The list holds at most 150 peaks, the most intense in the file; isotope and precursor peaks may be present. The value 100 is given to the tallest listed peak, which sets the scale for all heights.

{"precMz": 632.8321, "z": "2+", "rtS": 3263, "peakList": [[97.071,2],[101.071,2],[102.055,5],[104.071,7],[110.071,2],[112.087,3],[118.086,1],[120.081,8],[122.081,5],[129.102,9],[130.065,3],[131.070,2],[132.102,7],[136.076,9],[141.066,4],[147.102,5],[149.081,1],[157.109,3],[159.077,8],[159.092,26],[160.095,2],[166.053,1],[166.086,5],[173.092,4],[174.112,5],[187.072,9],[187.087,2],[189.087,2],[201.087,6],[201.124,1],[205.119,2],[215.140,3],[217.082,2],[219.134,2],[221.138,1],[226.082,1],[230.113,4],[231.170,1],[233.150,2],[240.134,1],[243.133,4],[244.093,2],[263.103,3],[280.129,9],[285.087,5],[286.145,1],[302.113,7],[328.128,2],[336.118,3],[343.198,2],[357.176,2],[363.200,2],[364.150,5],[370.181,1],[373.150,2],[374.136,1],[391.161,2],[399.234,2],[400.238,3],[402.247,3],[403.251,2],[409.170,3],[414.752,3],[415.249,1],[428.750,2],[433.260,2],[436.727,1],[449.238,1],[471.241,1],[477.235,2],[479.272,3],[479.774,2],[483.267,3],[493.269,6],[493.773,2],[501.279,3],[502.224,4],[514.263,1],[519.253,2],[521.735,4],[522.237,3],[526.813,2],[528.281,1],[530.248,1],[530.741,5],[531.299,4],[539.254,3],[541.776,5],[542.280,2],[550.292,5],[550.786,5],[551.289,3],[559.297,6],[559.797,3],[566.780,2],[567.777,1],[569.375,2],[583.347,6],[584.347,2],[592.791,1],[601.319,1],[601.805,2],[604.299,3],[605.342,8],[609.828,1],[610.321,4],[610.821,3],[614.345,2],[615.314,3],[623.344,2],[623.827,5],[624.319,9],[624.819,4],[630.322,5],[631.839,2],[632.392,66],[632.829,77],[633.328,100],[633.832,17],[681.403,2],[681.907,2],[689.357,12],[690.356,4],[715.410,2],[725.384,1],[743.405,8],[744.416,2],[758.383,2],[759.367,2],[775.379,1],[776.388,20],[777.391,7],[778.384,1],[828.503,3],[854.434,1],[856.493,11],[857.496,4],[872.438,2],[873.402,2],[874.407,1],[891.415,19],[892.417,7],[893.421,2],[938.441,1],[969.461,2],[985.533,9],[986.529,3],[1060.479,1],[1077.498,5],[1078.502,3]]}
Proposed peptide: RESEKIIENF (confidence 99%)
Calculated monoisotopic mass: 1263.6459 Da
Backbone bonds with an ion: 6 of 9
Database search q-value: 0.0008
Taxon: Homo sapiens
Matched peaks:
m/z 102.06: immonium E
m/z 112.09: immonium R-NH3
m/z 120.08: immonium F
m/z 166.09: y1
m/z 263.10: y2-NH3
m/z 280.13: y2
m/z 357.18: int IEN
m/z 363.20: b6-H2O++
m/z 391.16: y3-H2O
m/z 409.17: y3
m/z 428.75: b7++
m/z 493.27: b8++
m/z 493.77: b8++ 13C
m/z 502.22: b4
m/z 541.78: b9-NH3++
m/z 542.28: b9-NH3++ 13C
m/z 550.29: b9++
m/z 623.83: p-H2O++
m/z 624.32: p-NH3++
m/z 624.82: p-NH3++ 13C
m/z 630.32: b5
m/z 632.83: p++
m/z 633.33: p++ 13C
m/z 633.83: p++ 13C2
m/z 715.41: a6
m/z 725.38: b6-H2O
m/z 743.41: b6
m/z 856.49: b7
m/z 857.50: b7 13C
m/z 985.53: b8
m/z 986.53: b8 13C

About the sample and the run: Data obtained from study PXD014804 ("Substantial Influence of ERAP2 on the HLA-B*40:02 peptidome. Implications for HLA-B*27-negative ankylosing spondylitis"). Organism: Homo sapiens. The study asks how the aminopeptidase ERAP2 shapes the peptide repertoire presented by HLA-B*40:02, an MHC class I allele linked to ankylosing spondylitis. HLA-B*40:02-bound peptides from wild-type and CRISPR ERAP2-knockout C1R-B*40:02 transfectant cells were compared by label-free quantitative LC-MS/MS, with three independent preparations per cell line. Conditions of this sample: strain: HMy2.C1R transfected with HLA-B*40:02; material: B lymphoblastoid cells; extract: HLA class I-bound peptides (W6/32 immunoaffinity, acid elution). No protease was added before measurement. MS instrument: Q Exactive | fragmentation: HCD.